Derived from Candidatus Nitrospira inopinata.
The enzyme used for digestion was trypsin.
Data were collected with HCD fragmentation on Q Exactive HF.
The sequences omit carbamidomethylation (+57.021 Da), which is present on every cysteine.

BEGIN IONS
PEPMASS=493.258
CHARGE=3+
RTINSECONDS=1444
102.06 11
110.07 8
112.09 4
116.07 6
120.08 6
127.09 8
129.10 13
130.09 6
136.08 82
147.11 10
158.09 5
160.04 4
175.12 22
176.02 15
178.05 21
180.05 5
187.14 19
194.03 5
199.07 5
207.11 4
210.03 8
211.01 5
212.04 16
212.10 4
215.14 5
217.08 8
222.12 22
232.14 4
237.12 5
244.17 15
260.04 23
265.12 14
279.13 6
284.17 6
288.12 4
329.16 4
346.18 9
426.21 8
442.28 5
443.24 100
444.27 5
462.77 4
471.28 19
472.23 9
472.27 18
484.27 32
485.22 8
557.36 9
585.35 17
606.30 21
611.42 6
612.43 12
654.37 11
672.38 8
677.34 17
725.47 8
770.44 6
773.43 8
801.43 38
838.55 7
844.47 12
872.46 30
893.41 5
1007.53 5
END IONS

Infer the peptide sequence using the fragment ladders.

Neutral mass 1476.752 Da (precursor m/z 493.258, 3+).

y series (read from the C-terminus; start 19.018, water plus a proton):
y1 175.12: +156.10 = R
y2 232.14: +57.02 = G
y3 346.18: +114.04 = N
y4 443.24: +97.06 = P
y5 606.30: +163.06 = Y
y6 677.34: +71.04 = A
y8 893.41: +216.07 = a gap, perhaps D + T, or E + S
MH+ - last y ion: 584.35 = unidentified residues

b series (read from the N-terminus; start 1.007, a proton):
b? 472.27: +471.26 = unidentified residues
b? 585.35: +113.08 = L/I
b? 672.38: +87.03 = S
b? 801.43: +129.05 = E
b? 872.46: +71.03 = A

From these steps alone: <471.26>LSEAYPNGR. I and L are not distinguished.

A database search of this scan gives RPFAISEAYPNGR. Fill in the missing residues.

- RPFA: calculated 471.259, observed 471.26
Whole peptide: calculated 1476.747 Da, measured 1476.752.

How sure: 99%
Peak identities: 443.24 is y4, 136.08 is imm(Y), 801.43 is b7, 872.46 is b8, 175.12 is y1, 222.12 is y4²⁺, 606.30 is y5, 472.27 is b4, 677.34 is y6, 585.35 is b5, 844.47 is a8, 102.06 is imm(E), 654.37 is b6-H2O, 346.18 is y3, 557.36 is a5, 426.21 is y4-NH3, 773.43 is a7, 672.38 is b6, 217.08 is int. SE, 120.08 is imm(F), 284.17 is b5-H2O²⁺, 158.09 is y1-NH3, 893.41 is y8, 199.07 is int. SE-H2O, 444.27 is a4, 232.14 is y2, 212.10 is int. PN, 112.09 is imm(R-NH3), 288.12 is int. SEA, 329.16 is y3-NH3